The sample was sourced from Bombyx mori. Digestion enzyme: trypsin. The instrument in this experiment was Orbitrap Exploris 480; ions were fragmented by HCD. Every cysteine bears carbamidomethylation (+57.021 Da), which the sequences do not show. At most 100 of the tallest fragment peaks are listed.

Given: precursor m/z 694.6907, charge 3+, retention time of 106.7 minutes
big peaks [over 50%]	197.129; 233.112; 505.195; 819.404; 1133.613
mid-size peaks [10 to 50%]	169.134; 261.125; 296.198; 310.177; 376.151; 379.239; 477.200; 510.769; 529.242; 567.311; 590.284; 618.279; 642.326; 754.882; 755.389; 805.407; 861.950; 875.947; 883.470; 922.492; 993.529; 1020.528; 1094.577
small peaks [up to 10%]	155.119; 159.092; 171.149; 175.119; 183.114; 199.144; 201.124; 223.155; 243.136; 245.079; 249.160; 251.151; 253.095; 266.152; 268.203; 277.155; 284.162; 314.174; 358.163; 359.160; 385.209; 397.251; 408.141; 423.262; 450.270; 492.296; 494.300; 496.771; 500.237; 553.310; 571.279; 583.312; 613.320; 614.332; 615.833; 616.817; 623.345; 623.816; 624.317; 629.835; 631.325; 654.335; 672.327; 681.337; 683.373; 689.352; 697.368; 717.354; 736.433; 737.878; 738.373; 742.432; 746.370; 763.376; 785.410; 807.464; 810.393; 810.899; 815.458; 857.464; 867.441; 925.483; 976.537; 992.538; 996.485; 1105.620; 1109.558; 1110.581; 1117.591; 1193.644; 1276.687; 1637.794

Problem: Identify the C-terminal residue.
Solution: D, that is, aspartate.

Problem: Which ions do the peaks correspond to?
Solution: 171.149: internal-VV-CO, 199.144: internal-VV, 223.155: internal-HI-CO, 233.112: y2, 243.136: internal-EL, 245.079: internal-DE, 249.160: a2, 251.151: internal-HI, 253.095: internal-DH, 261.125: internal-PY, 277.155: b2, 314.174: y3-H2O, 358.163: internal-DEL, 376.151: internal-PYD, 408.141: internal-YDE, 492.296: internal-HILQ, 505.195: internal-PYDE, 510.769: b8^2, 529.242: b4, 567.311: b9^2, 614.332: a5, 615.833: b10^2, 618.279: internal-PYDEL, 624.317: b5-H2O, 642.326: b5, 697.368: b11^2, 746.370: b12-NH3^2, 754.882: b12^2, 755.389: b12^2 M+1, 810.393: b13-H2O^2, 810.899: b13-H2O^2 M+1, 819.404: b13^2, 875.947: b14^2, 883.470: b7, 925.483: b15^2, 992.538: a8, 1020.528: b8, 1105.620: a9, 1133.613: b9, 1637.794: b13

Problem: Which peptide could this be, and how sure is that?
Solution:
1. YLDHILQHIPYDELVVD: 99%

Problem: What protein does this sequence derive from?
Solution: Juvenile hormone binding protein (brP1649, Q402D5), residues 229 to 245.

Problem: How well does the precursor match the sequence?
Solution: Theoretical m/z = 694.6896, thus error = +1.6 ppm.

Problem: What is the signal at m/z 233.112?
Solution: The ion observed at m/z 233.112 is y2. It represents the last 2 residues (VD), charge 1+.